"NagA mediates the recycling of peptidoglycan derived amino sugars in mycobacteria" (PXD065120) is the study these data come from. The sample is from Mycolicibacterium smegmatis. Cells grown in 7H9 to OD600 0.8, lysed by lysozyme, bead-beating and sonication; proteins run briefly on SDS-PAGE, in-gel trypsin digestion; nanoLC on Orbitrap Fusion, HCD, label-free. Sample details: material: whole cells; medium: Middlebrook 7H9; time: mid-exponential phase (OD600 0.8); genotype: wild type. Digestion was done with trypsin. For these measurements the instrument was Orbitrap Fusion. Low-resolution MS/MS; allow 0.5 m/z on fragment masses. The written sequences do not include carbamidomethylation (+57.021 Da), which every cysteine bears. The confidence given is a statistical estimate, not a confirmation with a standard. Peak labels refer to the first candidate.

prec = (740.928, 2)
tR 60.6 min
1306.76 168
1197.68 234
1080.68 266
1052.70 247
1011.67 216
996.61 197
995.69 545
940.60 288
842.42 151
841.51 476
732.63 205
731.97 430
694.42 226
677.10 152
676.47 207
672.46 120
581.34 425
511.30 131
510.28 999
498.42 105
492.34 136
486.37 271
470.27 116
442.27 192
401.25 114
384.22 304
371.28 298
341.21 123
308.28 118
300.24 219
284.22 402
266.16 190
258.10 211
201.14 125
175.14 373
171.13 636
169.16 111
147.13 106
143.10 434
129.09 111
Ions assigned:
175.14: y1
401.25: y3
672.46: y6
995.69: y9
498.42: y9 2+
676.47: y12 2+
486.37: b4
1080.68: b10
1306.76: b12
1052.70: a10
384.22: y3-NH3 or y7-H2O 2+
731.97: parent-H2O 2+
996.61: y9 isotope
Best match: ESLRPLLASLPER - good
PTMs: none
Chemical formula: C65H113N19O20
Monoisotopic mass: 1479.8409 Da
Share of listed intensity explained: 32%
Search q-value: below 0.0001